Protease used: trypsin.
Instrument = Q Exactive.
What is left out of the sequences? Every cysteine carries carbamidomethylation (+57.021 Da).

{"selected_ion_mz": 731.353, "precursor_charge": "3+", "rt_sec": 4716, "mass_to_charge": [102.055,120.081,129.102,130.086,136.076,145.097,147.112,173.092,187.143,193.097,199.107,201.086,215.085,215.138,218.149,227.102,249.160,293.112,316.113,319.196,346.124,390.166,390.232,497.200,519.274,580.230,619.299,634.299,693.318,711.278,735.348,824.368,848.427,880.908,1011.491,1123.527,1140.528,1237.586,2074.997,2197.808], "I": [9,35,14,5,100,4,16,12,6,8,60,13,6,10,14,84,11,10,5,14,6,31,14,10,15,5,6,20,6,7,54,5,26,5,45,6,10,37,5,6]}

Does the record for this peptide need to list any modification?
Nope.

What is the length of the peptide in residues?
19 residues long.

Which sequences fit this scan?
FGYEMTLIPEYLTDEATAK
Confidence: very high, 99%

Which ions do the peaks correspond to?
147.112 = y1, 218.149 = y2, 319.196 = y3, 390.232 = y4, 519.274 = y5, 634.299 = y6, 735.348 = y7, 848.427 = y8, 1011.491 = y9, 1140.528 = y10, 1237.586 = y11, 619.299 = y11^2+, 497.200 = b4, 129.102 = y1-H2O, 130.086 = y1-NH3, 711.278 = b6-H2O, 824.368 = b7-H2O, 145.097 = internal-AT-CO, 173.092 = internal-AT, 187.143 = internal-TL-CO, 199.107 = internal-PE-CO, 201.086 = internal-EA, 215.138 = internal-TL, 227.102 = internal-PE, 293.112 = internal-YE, 316.113 = internal-DEA, 346.124 = internal-TDE, 390.166 = internal-PEY, 102.055 = imm. E, 120.081 = imm. F, 136.076 = imm. Y

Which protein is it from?
D-lactate dehydrogenase (HMPREF9195_01426, A0AA87NM46, Treponema medium), residues 23 to 41.

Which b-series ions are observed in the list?
b4.